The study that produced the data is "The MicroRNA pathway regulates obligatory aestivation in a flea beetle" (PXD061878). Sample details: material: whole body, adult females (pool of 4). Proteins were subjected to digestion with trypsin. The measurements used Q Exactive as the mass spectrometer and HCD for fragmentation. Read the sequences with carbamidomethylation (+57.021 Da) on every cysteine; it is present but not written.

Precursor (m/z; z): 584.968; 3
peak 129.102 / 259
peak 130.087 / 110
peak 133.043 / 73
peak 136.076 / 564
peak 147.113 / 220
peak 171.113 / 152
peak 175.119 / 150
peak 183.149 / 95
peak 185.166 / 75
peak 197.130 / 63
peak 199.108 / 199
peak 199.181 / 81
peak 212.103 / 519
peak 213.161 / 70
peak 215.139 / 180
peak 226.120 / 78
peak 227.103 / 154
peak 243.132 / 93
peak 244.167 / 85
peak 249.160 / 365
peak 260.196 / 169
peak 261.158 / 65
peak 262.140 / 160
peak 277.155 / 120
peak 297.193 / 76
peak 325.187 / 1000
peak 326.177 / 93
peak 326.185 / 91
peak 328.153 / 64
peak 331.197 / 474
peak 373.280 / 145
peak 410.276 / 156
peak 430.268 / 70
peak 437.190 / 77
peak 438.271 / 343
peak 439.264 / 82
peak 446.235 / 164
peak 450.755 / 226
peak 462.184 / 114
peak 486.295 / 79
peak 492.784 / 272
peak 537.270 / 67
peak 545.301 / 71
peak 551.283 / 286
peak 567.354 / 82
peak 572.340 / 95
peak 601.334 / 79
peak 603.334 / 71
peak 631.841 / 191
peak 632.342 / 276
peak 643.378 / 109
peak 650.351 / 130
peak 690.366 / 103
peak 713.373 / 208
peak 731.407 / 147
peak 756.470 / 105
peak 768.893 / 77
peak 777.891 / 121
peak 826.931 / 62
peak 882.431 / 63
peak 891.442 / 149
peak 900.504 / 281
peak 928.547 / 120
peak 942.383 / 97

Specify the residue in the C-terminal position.
Lysine, symbol K.

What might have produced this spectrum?
TPEYGPAHPIESIVDK (99%)

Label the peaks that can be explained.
{"immonium Y": 136.076, "y(15)^3+": 551.283, "y(8)": 900.504, "y(1)-18": 129.102, "y(8)^2+": 450.755, "y(1)": 147.113, "y(13)^2+": 713.373, "b(2)": 199.108, "y(12)^2+": 631.841, "y(2)": 262.140, "a(2)": 171.113, "y(14)^2+": 777.891, "y(1)-17": 130.087, "y(6)": 690.366, "internal-GPA": 226.120, "y(14)-18^2+": 768.893, "y(11)^2+": 603.334, "b(3)": 328.153}
Likely interfering peptide: IYCVMAVPSK (2+), giving b(2) 277.155, y(3) 331.197, y(4) 430.268, y(6) 632.342, y(7) 731.407, y(8) 891.442